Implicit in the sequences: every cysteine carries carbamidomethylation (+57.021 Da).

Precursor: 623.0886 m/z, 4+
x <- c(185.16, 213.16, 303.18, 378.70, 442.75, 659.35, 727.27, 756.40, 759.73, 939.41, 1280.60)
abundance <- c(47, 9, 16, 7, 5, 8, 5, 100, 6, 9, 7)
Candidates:
* IVSDGTDNHLVLLDLKPAGIDGAR (good)
Modifications: none; Elemental formula: C108H181N31O36; Theoretical neutral mass: 2488.3286 Da; Protein match: Serine hydroxymethyltransferase (CHLRE_09g411900v5, A8J4R9); Observed mass: 2488.325 Da; Order taken from the database: I1-V2, S3-H9, L10-L15, A18-D21, G22-R24
Fragment ions: 185.16 (a_2) | 213.16 (b_2) | 303.18 (y_3) | 378.70 (y_8^2) | 442.75 (y_9^2) | 659.35 (y_7) | 756.40 (y_8) | 759.73 (y_22^3) | 939.41 (b_9)

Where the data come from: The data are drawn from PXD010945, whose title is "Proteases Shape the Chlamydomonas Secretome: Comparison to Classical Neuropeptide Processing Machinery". In terms of species, the sample is from Chlamydomonas reinhardtii. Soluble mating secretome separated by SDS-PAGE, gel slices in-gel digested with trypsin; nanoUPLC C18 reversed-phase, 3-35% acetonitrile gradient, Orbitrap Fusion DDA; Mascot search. Conditions of this sample: material: soluble secretome of mating gametes; extract: SDS-PAGE gel slice, tryptic digest. The protease used was trypsin. Mass spectrometer: Orbitrap Fusion.